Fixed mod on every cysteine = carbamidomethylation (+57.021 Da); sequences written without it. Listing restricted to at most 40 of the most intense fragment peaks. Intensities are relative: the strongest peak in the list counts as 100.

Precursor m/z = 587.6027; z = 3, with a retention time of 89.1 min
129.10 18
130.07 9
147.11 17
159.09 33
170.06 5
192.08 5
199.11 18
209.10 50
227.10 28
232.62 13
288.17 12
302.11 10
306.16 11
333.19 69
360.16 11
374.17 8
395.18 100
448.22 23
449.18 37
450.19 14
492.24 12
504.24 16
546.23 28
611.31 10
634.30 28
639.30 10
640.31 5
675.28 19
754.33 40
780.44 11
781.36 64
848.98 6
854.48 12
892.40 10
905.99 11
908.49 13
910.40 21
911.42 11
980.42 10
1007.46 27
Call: AHWPFDPEFWDWK - 99%
Chemical formula: C89H105N19O20 | Monoisotopic mass: 1759.7783 Da | Precursor mass error: +4.5 ppm | Bond coverage: 11 of 12 | Source protein: Zinc finger protein Rlf (RLF, Q13129) | Protein positions: 461-473 | Organism: Homo sapiens
What each peak is:
129.10 y1-18
147.11 y1
159.09 immonium W
199.11 int(PE-28)
209.10 b2
227.10 int(PE)
302.11 int(WD)
333.19 y2
360.16 int(PFD)
374.17 int(PEF)
395.18 b3
448.22 y3
449.18 int(FWD)
492.24 b4
504.24 y7(2+)
546.23 int(WPFD)
611.31 a5
634.30 y4
639.30 b5
675.28 int(PEFWD)
754.33 b6
781.36 y5
892.40 y6-18
910.40 y6
980.42 b8
1007.46 y7

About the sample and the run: Species of origin: Homo sapiens. Conditions of this sample: strain: U2OS; treatment: hydroxyurea; time: 24 h; extract: His10-SUMO-2 conjugate purification (denaturing). Protease for the digest: trypsin. Fragmentation technique: HCD.